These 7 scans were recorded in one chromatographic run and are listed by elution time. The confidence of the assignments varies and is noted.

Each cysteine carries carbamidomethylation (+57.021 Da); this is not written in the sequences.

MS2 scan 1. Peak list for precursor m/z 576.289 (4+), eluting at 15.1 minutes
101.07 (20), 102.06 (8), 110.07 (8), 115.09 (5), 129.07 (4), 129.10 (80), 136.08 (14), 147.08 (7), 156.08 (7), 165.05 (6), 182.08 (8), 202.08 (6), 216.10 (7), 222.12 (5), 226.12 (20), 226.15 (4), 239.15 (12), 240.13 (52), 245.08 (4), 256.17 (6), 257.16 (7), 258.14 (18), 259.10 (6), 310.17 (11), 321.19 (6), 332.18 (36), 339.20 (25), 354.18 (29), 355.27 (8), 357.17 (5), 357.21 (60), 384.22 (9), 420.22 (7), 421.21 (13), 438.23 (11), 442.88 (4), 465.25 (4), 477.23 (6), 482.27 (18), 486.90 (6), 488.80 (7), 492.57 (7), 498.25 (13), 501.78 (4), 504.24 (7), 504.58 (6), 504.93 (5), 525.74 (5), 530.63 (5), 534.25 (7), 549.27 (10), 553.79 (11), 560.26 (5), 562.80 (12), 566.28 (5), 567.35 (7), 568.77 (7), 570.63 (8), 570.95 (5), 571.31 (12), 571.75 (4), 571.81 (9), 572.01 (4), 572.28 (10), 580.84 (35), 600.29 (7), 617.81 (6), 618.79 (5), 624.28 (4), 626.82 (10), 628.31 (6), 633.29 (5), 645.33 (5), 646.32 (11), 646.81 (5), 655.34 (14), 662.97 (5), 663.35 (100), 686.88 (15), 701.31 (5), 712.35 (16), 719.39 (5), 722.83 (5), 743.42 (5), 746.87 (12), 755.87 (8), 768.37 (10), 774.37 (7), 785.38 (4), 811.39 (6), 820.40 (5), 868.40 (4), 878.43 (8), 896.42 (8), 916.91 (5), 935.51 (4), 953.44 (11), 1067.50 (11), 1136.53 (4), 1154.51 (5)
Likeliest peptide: EKVPAGNRASNQGNSQPQQKY selected as M+1, very high, 99%
Elemental formula: C95H153N33O34
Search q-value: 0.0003
Source protein: Rap guanine nucleotide exchange factor 4 (RAPGEF4, Q8WZA2)
Location: 478-498
Protein's organism: Homo sapiens
Measured neutral mass: 2301.127 Da (M+1 peak)
Peak annotations: 101.07 [Q immonium], 102.06 [a1+], 129.07 [AG internal], 136.08 [Y immonium], 147.08 [y2-NH3++], 182.08 [y1+], 202.08 [SN internal], 216.10 [SQ internal], 226.12 [QP internal], 240.13 [b2-H2O+], 257.16 [QK internal], 258.14 [b2+], 259.10 [GNS internal], 310.17 [y2+], 332.18 [y5++], 339.20 [b3-H2O+], 354.18 [QPQ internal], 357.21 [b3+], 420.22 [y3-H2O+], 421.21 [y3-NH3+], 438.23 [y3+], 482.27 [PQQK internal], 504.24 [b15+++], 549.27 [y4-NH3+], 553.79 [b11-H2O++], 562.80 [b11++], 617.81 [b12-H2O++], 626.82 [b12++], 646.32 [y5-NH3+], 646.81 [b13-NH3++], 655.34 [b13++], 663.35 [y5+], 712.35 [b14++], 746.87 [b15-H2O++], 755.87 [b15++], 774.37 [y6-NH3+], 811.39 [b16-NH3++], 878.43 [y7+]

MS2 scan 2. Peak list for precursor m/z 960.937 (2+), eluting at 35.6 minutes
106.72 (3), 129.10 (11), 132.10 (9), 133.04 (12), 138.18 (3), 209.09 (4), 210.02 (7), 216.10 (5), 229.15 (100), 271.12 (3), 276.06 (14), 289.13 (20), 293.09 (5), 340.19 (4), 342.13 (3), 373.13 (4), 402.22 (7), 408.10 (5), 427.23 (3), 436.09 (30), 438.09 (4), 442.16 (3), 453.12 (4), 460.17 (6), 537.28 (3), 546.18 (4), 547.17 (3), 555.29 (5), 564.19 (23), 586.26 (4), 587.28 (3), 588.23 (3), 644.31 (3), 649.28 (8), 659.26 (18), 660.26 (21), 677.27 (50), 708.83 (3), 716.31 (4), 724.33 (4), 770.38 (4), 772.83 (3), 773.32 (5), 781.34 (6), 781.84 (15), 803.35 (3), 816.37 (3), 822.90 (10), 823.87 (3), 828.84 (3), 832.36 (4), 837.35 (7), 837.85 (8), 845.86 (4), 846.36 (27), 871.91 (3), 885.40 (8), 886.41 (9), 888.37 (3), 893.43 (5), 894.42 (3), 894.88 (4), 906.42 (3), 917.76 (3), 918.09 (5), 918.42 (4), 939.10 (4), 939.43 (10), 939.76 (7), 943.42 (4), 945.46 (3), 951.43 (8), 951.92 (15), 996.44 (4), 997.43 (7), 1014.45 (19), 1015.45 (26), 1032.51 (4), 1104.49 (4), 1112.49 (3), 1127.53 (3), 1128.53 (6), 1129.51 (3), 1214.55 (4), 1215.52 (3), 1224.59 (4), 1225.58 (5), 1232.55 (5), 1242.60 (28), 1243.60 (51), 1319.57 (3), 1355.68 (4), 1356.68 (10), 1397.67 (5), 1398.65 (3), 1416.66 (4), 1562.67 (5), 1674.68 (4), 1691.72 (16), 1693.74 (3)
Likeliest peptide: CDCKLPNSKQ[Deamidated]SQDEPL selected as M+1, moderate, 75%; or CDCKLPN[Deamidated]SKQSQDEPL selected as M+1, very low, 15%
Source protein: TAR DNA-binding protein 43 (TARDBP, Q13148)
Location: 173-188
Protein's organism: Homo sapiens
Measured neutral mass: 1919.859 Da (M+1 peak)
Peak annotations, assuming the first: 132.10 [y1+], 133.04 [a1+], 216.10 [SQ internal], 229.15 [y2+], 276.06 [b2+], 289.13 [CK internal], 340.19 [y3-H2O+], 342.13 [DEP internal], 373.13 [QDE internal], 402.22 [CKL internal], 408.10 [a3+], 427.23 [PNSK internal], 436.09 [b3+], 460.17 [Q[Deamidated]SQD internal], 546.18 [b4-H2O+], 547.17 [b4-NH3+], 564.19 [b4+], 649.28 [a5+], 659.26 [b5-H2O+], 660.26 [b5-NH3+], 677.27 [b5+], 724.33 [b12++], 772.83 [b13-H2O++], 773.32 [b13-NH3++], 781.84 [b13++], 822.90 [y14++], 837.35 [b14-H2O++], 837.85 [b14-NH3++], 846.36 [b14++], 871.91 [y15-NH3++], 888.37 [b7+], 894.88 [b15++], 945.46 [y8+], 951.43 [precursor-H2O++], 951.92 [precursor-NH3++], 1015.45 [y9-NH3+], 1128.53 [y10-H2O+], 1129.51 [y10-NH3+], 1214.55 [b10-H2O+], 1215.52 [b10-NH3+], 1225.58 [y11-H2O+], 1232.55 [b10+], 1243.60 [y11+], 1319.57 [b11+], 1356.68 [y12+], 1562.67 [b13+], 1674.68 [b14-NH3+], 1691.72 [b14+]

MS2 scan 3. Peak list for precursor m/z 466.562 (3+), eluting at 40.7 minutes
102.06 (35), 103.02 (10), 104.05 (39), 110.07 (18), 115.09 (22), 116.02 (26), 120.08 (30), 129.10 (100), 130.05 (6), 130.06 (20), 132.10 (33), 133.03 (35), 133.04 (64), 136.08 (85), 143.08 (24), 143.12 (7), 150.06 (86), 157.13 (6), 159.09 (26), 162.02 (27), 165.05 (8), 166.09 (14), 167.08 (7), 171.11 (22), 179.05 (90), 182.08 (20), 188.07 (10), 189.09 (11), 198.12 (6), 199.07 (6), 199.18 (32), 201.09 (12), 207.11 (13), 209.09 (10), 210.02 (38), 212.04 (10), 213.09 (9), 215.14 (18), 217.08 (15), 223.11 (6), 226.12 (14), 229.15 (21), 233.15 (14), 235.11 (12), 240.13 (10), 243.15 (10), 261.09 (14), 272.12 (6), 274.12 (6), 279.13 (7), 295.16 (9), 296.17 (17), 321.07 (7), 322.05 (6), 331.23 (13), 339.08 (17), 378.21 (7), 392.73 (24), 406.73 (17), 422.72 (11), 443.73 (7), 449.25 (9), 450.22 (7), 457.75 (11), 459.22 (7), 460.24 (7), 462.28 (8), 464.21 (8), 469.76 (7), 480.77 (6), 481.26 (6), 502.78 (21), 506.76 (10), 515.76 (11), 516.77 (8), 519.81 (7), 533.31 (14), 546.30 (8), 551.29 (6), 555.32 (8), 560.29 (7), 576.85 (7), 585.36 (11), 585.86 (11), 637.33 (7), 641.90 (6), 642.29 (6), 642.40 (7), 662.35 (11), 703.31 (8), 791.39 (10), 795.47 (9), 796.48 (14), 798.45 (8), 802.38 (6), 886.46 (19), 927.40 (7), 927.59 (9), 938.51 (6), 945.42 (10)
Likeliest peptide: TPRLSKDAYSEM, high, 90%
Elemental formula: C59H96N16O21S
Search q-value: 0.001
Source protein: Novel acetylcholine receptor chaperone (TMEM35A, Q53FP2)
Location: 29-40
Protein's organism: Homo sapiens
Measured neutral mass: 1396.664 Da
Peak annotations: 102.06 [E immonium], 104.05 [M immonium], 136.08 [Y immonium], 150.06 [y1+], 171.11 [a2+], 261.09 [y2-H2O+], 516.77 [b9++], 551.29 [b10-H2O++], 555.32 [b5+], 560.29 [b10++], 798.45 [b7+]

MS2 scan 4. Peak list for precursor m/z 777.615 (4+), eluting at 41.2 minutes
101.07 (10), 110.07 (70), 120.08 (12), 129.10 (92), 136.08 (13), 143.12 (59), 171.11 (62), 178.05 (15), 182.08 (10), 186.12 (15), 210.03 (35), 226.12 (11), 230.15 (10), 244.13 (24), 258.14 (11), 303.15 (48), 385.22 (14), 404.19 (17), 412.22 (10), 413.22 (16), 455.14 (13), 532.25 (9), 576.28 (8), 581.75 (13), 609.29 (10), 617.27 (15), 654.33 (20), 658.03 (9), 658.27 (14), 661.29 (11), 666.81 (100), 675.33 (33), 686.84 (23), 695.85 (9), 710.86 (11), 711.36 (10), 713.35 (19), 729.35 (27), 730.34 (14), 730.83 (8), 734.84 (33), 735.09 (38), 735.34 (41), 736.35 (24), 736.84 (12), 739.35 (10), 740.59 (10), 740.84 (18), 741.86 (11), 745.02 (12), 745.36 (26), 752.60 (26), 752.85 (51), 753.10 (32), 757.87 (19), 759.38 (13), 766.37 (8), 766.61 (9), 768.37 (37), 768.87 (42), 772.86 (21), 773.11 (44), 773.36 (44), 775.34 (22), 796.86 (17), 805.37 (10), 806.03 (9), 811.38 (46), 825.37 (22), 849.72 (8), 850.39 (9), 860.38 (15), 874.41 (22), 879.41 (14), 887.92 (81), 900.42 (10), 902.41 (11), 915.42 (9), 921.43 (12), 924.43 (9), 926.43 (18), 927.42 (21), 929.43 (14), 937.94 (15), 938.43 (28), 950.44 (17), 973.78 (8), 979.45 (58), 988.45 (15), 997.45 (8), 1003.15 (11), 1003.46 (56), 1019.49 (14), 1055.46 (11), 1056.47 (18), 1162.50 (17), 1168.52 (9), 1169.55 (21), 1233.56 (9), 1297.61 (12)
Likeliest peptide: VASSSKDERQEDPYGPQTKEVNEQTHF selected as M+1, very high, 99%
Elemental formula: C131H200N38O50
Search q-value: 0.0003
Source protein: NF-kappa-B-repressing factor (NKRF, O15226)
Location: 63-89
Protein's organism: Homo sapiens
Measured neutral mass: 3106.431 Da (M+1 peak)
Peak annotations: 101.07 [Q immonium], 110.07 [H immonium], 120.08 [F immonium], 136.08 [Y immonium], 143.12 [a2+], 171.11 [b2+], 226.12 [PQ internal], 230.15 [a3+], 244.13 [KD internal], 258.14 [b3+], 303.15 [y2+], 404.19 [y3+], 532.25 [y4+], 609.29 [b11++], 661.29 [y5+], 666.81 [b12++], 675.33 [b7+], 729.35 [y12++], 734.84 [y25++++], 735.09 [y25++++ 13C], 735.34 [y25++++ 13C2], 745.02 [b20+++], 752.60 [y26++++], 752.85 [y26++++ 13C], 753.10 [y26++++ 13C2], 757.87 [y13++], 772.86 [precursor-H2O++++], 773.11 [precursor-NH3++++], 773.36 [precursor-NH3++++ 13C], 775.34 [y6+], 796.86 [b14++], 811.38 [y20+++], 825.37 [b15++], 849.72 [y21+++], 874.41 [y7+], 879.41 [y15-NH3++], 887.92 [y15++], 921.43 [y23+++], 937.94 [b17++], 938.43 [b17++ 13C], 950.44 [y24+++], 979.45 [y25+++], 988.45 [b18++], 1003.46 [y8+]

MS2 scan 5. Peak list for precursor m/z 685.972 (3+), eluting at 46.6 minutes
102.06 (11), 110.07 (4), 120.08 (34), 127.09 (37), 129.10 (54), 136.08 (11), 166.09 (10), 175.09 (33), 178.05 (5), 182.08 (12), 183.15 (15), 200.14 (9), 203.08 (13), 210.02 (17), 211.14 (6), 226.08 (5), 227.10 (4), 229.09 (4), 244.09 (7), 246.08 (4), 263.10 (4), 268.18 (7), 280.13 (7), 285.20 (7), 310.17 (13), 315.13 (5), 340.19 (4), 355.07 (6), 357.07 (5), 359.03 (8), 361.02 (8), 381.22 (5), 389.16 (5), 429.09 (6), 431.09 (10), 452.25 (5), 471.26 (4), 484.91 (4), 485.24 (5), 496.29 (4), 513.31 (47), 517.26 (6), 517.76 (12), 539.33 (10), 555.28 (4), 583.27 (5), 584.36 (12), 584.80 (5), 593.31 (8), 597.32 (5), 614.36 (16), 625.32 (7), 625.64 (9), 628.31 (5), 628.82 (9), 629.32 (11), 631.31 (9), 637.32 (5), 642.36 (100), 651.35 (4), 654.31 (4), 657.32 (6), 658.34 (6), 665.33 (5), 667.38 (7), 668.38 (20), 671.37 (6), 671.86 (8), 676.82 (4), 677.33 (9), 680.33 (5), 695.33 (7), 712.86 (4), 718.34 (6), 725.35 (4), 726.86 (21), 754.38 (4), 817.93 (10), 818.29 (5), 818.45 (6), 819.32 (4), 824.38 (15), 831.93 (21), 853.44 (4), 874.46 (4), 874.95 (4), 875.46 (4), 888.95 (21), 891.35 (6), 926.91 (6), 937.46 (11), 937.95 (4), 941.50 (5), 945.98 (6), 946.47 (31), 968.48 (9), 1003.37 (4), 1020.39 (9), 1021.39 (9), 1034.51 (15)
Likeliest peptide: AMDDKSENEPIENEAAKY selected as M+2, very high, 99%
Elemental formula: C85H132N22O35S
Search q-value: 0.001
Source protein: Succinate--CoA ligase [GDP-forming] subunit beta, mitochondrial (SUCLG2, Q96I99)
Location: 275-292
Protein's organism: Homo sapiens
Measured neutral mass: 2054.894 Da (M+2 peak)
Peak annotations: 102.06 [E immonium], 136.08 [Y immonium], 175.09 [a2+], 182.08 [y1+], 203.08 [b2+], 310.17 [y2+], 381.22 [y3+], 389.16 [b7++], 452.25 [y4+], 517.76 [y9++], 695.33 [y6+], 824.38 [y7+], 891.35 [b8+], 937.46 [y8+], 1003.37 [b9-NH3+], 1020.39 [b9+], 1021.39 [b9+ 13C], 1034.51 [y9+]

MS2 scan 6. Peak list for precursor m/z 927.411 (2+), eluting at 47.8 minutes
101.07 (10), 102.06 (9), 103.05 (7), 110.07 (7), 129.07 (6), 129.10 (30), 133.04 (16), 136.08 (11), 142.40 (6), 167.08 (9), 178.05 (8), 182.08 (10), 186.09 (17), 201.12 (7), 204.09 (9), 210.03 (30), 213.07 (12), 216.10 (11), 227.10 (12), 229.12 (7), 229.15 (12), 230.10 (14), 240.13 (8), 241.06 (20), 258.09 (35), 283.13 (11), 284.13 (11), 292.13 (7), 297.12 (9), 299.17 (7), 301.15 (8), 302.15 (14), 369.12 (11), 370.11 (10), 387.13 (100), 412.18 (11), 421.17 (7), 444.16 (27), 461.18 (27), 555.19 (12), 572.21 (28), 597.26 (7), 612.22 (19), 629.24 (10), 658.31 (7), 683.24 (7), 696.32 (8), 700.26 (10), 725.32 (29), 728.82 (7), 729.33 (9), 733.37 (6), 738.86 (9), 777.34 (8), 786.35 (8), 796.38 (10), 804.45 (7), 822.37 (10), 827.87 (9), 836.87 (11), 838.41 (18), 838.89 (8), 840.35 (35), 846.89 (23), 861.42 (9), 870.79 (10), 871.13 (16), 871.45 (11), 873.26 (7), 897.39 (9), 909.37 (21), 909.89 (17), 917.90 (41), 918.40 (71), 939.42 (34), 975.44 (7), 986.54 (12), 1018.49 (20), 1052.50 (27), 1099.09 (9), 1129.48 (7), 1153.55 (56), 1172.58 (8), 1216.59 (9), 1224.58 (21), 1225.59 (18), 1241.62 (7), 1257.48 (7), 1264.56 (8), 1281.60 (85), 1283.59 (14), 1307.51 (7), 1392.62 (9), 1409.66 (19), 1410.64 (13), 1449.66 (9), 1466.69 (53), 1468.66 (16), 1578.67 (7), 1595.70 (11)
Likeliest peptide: CPEGQGATLVDRGDNTY selected as M+1, very high, 99%
Elemental formula: C75H117N23O30S
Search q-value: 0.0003
Source protein: Sterol carrier protein 2 (SCP2, P22307)
Location: 322-338
Protein's organism: Homo sapiens
Measured neutral mass: 1852.807 Da (M+1 peak)
Peak annotations: 101.07 [Q immonium], 102.06 [E immonium], 129.07 [GA internal], 133.04 [a1+], 136.08 [Y immonium], 182.08 [y1+], 186.09 [GQ internal], 216.10 [NT internal], 227.10 [PE internal], 230.10 [a2+], 258.09 [b2+], 283.13 [y2+], 369.12 [b3-H2O+], 387.13 [b3+], 412.18 [PEGQ internal], 444.16 [b4+], 555.19 [b5-NH3+], 572.21 [b5+], 612.22 [b6-NH3+], 629.24 [b6+], 683.24 [b7-NH3+], 696.32 [y13-H2O++], 700.26 [b7+], 725.32 [y6+], 728.82 [b14++], 777.34 [b15-NH3++], 827.87 [b16-NH3++], 840.35 [y7+], 846.89 [y16++], 917.90 [precursor-H2O++], 918.40 [precursor-NH3++], 939.42 [y8+], 1052.50 [y9+], 1153.55 [y10+], 1224.58 [y11+], 1264.56 [y12-NH3+], 1281.60 [y12+], 1392.62 [y13-NH3+], 1409.66 [y13+], 1449.66 [y14-NH3+], 1466.69 [y14+], 1595.70 [y15+]

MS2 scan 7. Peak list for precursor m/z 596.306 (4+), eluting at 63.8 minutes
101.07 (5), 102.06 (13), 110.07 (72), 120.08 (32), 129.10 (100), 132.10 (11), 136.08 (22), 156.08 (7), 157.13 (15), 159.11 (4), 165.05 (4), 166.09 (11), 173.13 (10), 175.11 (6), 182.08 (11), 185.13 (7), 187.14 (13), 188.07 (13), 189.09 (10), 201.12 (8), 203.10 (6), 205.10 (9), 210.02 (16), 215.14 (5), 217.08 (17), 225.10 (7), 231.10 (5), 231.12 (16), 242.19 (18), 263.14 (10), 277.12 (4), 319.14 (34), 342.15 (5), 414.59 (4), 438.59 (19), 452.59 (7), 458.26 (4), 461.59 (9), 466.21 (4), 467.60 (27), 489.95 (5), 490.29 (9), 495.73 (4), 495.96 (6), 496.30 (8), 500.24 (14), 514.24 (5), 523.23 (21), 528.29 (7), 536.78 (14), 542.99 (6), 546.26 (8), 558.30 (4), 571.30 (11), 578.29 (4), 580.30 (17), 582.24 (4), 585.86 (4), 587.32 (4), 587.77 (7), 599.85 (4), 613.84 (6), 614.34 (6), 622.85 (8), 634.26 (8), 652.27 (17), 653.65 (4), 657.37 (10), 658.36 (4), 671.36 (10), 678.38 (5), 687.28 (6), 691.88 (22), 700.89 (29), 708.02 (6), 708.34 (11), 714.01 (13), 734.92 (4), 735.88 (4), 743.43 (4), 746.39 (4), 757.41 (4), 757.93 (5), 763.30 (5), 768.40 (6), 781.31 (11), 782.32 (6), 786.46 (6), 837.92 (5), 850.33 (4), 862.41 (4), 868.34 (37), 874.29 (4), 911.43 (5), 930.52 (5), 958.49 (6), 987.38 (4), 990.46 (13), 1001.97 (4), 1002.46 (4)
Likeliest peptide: LKHSNIVRLHDSISEEGFHY selected as M+1, very high, 99%
Elemental formula: C106H161N31O32
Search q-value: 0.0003
Source protein: Calcium/calmodulin-dependent protein kinase type II subunit beta (CAMK2B, Q13554)
Location: 68-87
Protein's organism: Homo sapiens
Measured neutral mass: 2381.195 Da (M+1 peak)
Peak annotations: 102.06 [E immonium], 110.07 [H immonium], 120.08 [F immonium], 136.08 [Y immonium], 182.08 [y1+], 242.19 [b2+], 319.14 [y2+], 342.15 [GFH internal], 438.59 [b11+++], 466.21 [y3+], 467.60 [b12+++], 523.23 [y4+], 599.85 [b10++], 634.26 [y5-H2O+], 652.27 [y5+], 657.37 [b11++], 691.88 [b12-H2O++], 700.89 [b12++], 714.01 [y18+++], 763.30 [y6-H2O+], 781.31 [y6+], 850.33 [y7-H2O+], 868.34 [y7+], 1001.97 [y17++]

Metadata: The biological material was derived from Homo sapiens. The peptides result from digestion with chymotrypsin. Tandem mass spectra were obtained on Q Exactive Plus by means of HCD fragmentation.